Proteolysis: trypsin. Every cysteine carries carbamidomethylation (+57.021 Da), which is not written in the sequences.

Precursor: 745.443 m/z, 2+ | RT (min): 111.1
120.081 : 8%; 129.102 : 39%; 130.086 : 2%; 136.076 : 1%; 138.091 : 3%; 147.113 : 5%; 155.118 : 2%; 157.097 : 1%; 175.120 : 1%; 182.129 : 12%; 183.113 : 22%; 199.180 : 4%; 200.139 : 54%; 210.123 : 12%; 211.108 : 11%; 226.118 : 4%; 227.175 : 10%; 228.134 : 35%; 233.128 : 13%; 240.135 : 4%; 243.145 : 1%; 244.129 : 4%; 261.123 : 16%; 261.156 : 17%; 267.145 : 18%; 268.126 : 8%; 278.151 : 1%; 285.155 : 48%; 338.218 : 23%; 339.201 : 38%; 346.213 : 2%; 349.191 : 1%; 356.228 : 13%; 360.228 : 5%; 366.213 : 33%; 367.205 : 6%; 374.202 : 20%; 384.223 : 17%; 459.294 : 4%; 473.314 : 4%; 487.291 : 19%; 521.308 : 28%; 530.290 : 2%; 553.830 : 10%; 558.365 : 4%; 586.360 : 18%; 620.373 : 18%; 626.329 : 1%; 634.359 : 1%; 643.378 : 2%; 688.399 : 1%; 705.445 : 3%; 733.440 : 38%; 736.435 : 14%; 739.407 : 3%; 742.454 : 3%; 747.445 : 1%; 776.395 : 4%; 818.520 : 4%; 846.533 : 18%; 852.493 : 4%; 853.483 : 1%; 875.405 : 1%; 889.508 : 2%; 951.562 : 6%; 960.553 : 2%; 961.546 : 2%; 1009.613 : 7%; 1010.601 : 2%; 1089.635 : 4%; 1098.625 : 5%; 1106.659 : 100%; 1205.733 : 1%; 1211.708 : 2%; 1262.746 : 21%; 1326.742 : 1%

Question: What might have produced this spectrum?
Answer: QVGVPYIIVFLNK (0.99)

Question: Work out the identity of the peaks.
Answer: 147.113 = y1; 261.156 = y2; 521.308 = y4; 620.373 = y5; 1009.613 = y8; 1106.659 = y9; 553.830 = y9^2; 1205.733 = y10; 1262.746 = y11; 228.134 = b2; 285.155 = b3; 384.223 = b4; 129.102 = y1-H2O; 130.086 = y1-NH3; 243.145 = y2-H2O; 244.129 = y2-NH3; 356.228 = y3-H2O; 1089.635 = y9-NH3; 210.123 = b2-H2O; 211.108 = b2-NH3; 267.145 = b3-H2O; 268.126 = b3-NH3; 366.213 = b4-H2O; 626.329 = b6-H2O; 739.407 = b7-H2O; 852.493 = b8-H2O; 853.483 = b8-NH3; 951.562 = b9-H2O; 1098.625 = b10-H2O; 1211.708 = b11-H2O; 1326.742 = b12-NH3; 200.139 = a2; 736.435 = precursor-H2O^2; 157.097 = int. VG; 199.180 = int. II-CO; 227.175 = int. II; 233.128 = int. PY-CO; 261.123 = int. PY; 360.228 = int. IVF; 473.314 = int. IIVF; 487.291 = int. PYII; 586.360 = int. PYIIV; 120.081 = immonium F; 136.076 = immonium Y

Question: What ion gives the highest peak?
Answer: m/z 1106.659, ion y9, the last 9 residues (PYIIVFLNK), charge 1+.